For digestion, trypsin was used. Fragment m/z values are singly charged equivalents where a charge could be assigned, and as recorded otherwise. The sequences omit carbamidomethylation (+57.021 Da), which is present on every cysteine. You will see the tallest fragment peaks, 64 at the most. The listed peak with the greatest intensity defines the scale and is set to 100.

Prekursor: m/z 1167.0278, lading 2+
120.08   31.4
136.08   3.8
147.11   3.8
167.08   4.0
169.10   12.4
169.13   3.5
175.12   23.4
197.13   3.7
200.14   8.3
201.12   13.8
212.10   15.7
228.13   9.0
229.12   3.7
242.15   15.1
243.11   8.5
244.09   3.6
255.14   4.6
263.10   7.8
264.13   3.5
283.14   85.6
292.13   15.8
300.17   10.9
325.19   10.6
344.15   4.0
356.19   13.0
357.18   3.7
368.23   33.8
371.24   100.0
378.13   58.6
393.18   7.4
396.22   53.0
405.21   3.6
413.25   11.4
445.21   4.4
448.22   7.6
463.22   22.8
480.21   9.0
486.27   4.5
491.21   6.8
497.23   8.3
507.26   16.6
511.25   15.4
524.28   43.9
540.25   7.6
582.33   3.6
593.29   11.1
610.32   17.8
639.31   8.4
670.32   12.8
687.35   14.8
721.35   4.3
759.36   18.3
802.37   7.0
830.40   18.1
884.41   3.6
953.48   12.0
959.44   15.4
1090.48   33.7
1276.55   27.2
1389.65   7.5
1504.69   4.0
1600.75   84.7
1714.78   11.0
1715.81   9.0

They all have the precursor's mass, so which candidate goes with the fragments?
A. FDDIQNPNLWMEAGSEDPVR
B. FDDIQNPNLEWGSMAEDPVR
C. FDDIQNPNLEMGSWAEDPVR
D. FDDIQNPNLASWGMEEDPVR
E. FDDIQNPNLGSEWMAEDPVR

Choice A, FDDIQNPNLWMEAGSEDPVR.

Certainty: almost certain
Ion assignments:
immonium F: 120.08
int PV-28: 169.13
y1: 175.12
int PV: 197.13
int NL-28: 200.14
int DI-28: 201.12
int NP: 212.10
int NL: 228.13
int DI: 229.12
int IQ: 242.15
int QN: 243.11
b2: 263.10
int PNL: 325.19
int DDI: 344.15
int IQN: 356.19
int DIQ: 357.18
y3: 371.24
b3: 378.13
a4: 463.22
y4: 486.27
b4: 491.21
y7: 759.36
y8: 830.40
y9: 959.44
y10: 1090.48
y11: 1276.55
y12: 1389.65
y14: 1600.75
y15: 1714.78